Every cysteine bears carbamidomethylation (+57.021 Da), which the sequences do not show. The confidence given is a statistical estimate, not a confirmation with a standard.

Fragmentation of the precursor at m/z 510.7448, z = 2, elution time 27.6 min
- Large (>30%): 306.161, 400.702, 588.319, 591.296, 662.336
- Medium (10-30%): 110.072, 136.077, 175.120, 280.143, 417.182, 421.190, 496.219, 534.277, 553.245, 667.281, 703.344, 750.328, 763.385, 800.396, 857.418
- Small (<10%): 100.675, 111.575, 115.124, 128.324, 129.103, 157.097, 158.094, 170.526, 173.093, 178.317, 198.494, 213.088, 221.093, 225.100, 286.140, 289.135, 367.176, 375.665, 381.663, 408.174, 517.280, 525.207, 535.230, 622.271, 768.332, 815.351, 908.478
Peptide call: YGPDAQVDR (confident)
Modified residues: none | Error: +7.7 ppm | Intensity explained: 26% | Cleavages seen: 6 of 8 | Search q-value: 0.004 | Protein match: DNA-dependent protein kinase catalytic subunit (PRKDC, P78527) | Residues: 1437-1445 | Precursor neutral mass: 1019.475 Da | Order taken from the database: Q6-D8
Ion assignments: y5 588.319, y7++ 400.702, y6 703.344, y8 857.418, immonium Y 136.077, y1 175.120, y7 800.396, y4 517.280, b2 221.093, y1-NH3 158.094

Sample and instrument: The sample material stems from Homo sapiens. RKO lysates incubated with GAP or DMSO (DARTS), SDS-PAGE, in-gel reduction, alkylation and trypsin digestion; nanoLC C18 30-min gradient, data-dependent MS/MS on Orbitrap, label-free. Sample details: strain: RKO; material: cell lysate; health: colorectal cancer; treatment: vehicle (DMSO). The protease used was trypsin. Which instrument and fragmentation? Orbitrap Fusion Lumos and HCD.